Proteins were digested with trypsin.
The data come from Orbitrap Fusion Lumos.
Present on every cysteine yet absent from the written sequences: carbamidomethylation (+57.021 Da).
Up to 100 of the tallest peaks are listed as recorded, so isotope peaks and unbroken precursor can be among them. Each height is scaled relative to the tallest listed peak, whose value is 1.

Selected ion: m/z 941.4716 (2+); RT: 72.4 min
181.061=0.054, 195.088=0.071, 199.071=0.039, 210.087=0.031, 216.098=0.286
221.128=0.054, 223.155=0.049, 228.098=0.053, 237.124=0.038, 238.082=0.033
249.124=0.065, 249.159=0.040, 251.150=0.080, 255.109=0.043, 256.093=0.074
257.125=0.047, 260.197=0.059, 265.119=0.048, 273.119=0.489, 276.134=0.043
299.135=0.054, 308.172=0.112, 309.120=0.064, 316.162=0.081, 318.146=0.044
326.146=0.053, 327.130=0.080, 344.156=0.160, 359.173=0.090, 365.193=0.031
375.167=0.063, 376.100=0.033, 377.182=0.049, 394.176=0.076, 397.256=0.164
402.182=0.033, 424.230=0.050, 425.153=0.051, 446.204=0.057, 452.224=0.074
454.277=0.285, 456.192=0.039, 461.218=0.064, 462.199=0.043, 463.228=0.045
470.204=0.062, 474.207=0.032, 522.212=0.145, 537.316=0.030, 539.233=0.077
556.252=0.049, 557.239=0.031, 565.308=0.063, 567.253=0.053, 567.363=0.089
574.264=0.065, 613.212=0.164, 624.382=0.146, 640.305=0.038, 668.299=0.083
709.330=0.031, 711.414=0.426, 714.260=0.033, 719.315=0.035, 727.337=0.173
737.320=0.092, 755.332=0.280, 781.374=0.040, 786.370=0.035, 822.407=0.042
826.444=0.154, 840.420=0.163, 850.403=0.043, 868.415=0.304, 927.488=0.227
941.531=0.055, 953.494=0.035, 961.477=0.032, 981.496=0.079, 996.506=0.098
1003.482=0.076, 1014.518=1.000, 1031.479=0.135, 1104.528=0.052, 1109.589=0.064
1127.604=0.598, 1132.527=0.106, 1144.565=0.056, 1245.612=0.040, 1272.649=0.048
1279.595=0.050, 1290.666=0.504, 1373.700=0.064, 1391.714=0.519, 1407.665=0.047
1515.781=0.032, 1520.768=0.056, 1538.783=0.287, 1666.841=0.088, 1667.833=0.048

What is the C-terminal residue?
Residue: lysine (K).

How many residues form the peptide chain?
Length: 18 residues.

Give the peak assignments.
1014.52 = y_10, 1127.60 = y_11, 1391.71 = y_13, 1290.67 = y_12, 273.12 = b_3, 711.41 = y_7, 868.42 = b_8, 1538.78 = y_14, 216.10 = b_2, 454.28 = y_4, 755.33 = b_7, 927.49 = y_9, 727.34 = a_7, 397.26 = y_3, 840.42 = a_8, 344.16 = b_4, 826.44 = y_8, 624.38 = y_6, 308.17 = internal LGH, 996.51 = y_10-H2O, 737.32 = b_7-H2O, 567.36 = y_5, 1666.84 = y_16, 316.16 = a_4, 327.13 = b_4-NH3, 251.15 = internal HI, 256.09 = b_3-NH3, 195.09 = internal GH, 574.26 = b_6-H2O, 249.12 = internal FT, 1373.70 = y_13-H2O, 1109.59 = y_11-H2O, 260.20 = y_2, 1520.77 = y_14-H2O, 221.13 = internal FT-CO, 326.15 = b_4-H2O, 377.18 = internal GAFT, 223.16 = internal HI-CO, 265.12 = internal TY, 1667.83 = y_16 iso1, 1272.65 = y_12-H2O, 257.13 = internal QGA, 850.40 = b_8-H2O, 276.13 = internal GAF, 255.11 = b_3-H2O, 199.07 = b_2-NH3, 237.12 = internal TY-CO, 365.19 = internal GLGH

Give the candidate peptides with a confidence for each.
SQGAFTYISTDSGLGHIK
Confidence: 99%

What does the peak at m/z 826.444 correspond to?
The signal at m/z 826.444 is annotated y_8: the last 8 residues (DSGLGHIK), charge 1+.

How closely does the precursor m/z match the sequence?
Taking 941.4707 as the calculated m/z, the error equals +1.0 ppm.

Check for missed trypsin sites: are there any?
No missed cleavages.